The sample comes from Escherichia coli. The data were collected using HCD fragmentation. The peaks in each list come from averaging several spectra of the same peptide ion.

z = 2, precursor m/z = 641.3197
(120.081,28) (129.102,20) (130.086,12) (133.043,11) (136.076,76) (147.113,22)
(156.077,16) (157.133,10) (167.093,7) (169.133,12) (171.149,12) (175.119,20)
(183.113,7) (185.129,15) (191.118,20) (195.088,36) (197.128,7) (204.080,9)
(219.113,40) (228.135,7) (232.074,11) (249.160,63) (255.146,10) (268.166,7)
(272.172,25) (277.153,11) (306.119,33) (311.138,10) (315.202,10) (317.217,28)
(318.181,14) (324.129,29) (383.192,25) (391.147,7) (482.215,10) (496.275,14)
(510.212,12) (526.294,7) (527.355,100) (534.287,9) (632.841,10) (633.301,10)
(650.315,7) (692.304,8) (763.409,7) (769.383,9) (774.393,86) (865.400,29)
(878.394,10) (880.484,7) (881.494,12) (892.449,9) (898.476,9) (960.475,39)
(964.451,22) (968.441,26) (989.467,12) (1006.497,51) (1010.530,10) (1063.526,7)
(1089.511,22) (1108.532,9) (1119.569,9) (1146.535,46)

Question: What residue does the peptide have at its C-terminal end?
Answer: Lysine, K.

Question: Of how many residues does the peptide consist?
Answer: It contains 12 residues.

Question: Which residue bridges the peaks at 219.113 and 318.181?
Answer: With a residue mass of 99.068, valine (V) matches the gap of 99.068.

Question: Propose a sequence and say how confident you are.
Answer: FAVVTDDTTGQK
How sure: 99%

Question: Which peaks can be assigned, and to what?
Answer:
- 219.113: b(2)
- 120.081: imm F
- 964.451: y(9)
- 147.113: y(1)
- 191.118: a(2)
- 129.102: y(1)-H2O
- 318.181: b(3)
- 989.467: b(10)-H2O
- 130.086: y(1)-NH3
- 534.287: y(5)
- 1063.526: y(10)

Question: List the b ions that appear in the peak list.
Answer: b2 and b3.

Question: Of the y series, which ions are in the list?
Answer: y1, y5, y9 and y10.

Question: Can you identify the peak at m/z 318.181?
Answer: m/z 318.181, ion b(3), the first 3 residues (FAV), charge 1+.